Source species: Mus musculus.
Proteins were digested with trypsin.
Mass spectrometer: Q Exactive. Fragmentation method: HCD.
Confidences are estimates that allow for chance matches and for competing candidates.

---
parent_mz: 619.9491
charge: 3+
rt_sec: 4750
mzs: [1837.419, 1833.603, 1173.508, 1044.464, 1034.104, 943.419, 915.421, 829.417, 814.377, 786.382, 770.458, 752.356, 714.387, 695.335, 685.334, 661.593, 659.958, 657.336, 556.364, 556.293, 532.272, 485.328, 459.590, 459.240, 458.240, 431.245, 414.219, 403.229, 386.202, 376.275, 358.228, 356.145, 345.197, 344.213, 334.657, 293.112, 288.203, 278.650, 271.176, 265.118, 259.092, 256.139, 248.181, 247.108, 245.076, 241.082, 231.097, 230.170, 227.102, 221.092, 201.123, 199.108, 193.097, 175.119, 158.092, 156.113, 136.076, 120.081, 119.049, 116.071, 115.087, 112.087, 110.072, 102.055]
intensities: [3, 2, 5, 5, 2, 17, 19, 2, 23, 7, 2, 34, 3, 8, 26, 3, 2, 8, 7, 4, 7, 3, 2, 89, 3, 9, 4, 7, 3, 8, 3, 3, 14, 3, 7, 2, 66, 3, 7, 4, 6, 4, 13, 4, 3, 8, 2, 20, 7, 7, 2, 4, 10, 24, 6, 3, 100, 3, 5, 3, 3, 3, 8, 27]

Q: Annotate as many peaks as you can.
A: 175.12 -> y1, 288.20 -> y2, 403.23 -> y3, 532.27 -> y4, 695.34 -> y5, 752.36 -> y6, 915.42 -> y7, 1044.46 -> y8, 1173.51 -> y9, 345.20 -> b1, 459.24 -> b2, 556.29 -> b3, 685.33 -> b4, 814.38 -> b5, 943.42 -> b6, 158.09 -> y1-NH3, 271.18 -> y2-NH3, 386.20 -> y3-NH3, 431.25 -> a2, 657.34 -> a4, 786.38 -> a5, 193.10 -> internal-YG-CO, 199.11 -> internal-PE-CO, 221.09 -> internal-YG, 227.10 -> internal-PE, 231.10 -> internal-EE-CO, 241.08 -> internal-EE-H2O, 245.08 -> internal-ED, 259.09 -> internal-EE, 265.12 -> internal-EY-CO, 293.11 -> internal-EY, 356.15 -> internal-PEE, 102.06 -> Imm-E, 112.09 -> Imm-R-NH3, 136.08 -> Imm-Y, 230.17 -> intact tag

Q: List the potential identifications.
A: (tmt)-DNPEEEYGYEDLR, 0.99

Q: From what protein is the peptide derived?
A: HBS1-like protein (Hbs1l, Q69ZS7), residues 46 to 58.

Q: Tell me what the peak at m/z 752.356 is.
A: Assignment for m/z 752.356: y6, i.e. the last 6 residues (GYEDLR), charge 1+.

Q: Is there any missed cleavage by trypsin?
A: No, none.

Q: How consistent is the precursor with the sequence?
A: Computed m/z 619.9495, giving -0.7 ppm error.